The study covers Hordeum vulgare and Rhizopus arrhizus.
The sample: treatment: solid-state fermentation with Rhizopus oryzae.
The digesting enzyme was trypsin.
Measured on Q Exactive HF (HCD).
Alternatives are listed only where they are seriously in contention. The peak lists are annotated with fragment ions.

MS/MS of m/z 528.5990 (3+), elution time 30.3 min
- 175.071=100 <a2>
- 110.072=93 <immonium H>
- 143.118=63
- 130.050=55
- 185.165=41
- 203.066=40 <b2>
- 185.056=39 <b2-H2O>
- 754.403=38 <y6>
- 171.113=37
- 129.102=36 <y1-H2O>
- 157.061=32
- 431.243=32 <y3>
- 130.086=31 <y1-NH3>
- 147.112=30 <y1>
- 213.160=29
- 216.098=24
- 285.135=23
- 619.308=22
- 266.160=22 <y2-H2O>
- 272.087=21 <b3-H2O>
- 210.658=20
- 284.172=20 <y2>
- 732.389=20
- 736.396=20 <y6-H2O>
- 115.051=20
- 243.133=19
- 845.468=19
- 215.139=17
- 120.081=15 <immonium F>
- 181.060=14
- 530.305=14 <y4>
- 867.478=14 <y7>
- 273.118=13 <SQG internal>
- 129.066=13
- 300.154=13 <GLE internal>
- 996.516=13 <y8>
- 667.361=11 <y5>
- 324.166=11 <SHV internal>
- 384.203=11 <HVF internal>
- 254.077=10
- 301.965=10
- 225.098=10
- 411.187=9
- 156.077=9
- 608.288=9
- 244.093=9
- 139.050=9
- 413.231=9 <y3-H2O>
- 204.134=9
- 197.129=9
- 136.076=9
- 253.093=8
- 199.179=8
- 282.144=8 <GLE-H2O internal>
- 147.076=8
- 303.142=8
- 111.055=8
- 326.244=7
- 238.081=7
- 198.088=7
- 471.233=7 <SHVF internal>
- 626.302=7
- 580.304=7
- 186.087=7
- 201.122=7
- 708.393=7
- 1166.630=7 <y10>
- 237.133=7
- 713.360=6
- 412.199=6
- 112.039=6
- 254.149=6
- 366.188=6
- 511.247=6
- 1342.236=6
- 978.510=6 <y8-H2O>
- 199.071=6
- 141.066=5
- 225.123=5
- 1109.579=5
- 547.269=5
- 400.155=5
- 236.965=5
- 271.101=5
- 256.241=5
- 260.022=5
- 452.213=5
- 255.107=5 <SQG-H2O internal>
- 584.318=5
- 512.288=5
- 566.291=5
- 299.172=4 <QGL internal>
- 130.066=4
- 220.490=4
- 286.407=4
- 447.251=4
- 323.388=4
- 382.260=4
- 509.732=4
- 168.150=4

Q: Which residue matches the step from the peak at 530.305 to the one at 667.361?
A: The observed gap, 137.056, agrees with the residue mass of histidine (H), 137.059.

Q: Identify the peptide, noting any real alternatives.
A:
1. DSSQGLEISHVFHK: 0.99

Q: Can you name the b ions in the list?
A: b2.

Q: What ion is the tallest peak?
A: Peak at m/z 175.071, assigned a2: the first 2 residues (DS), charge 1+, minus CO.

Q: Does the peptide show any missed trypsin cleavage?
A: Missed cleavages: none.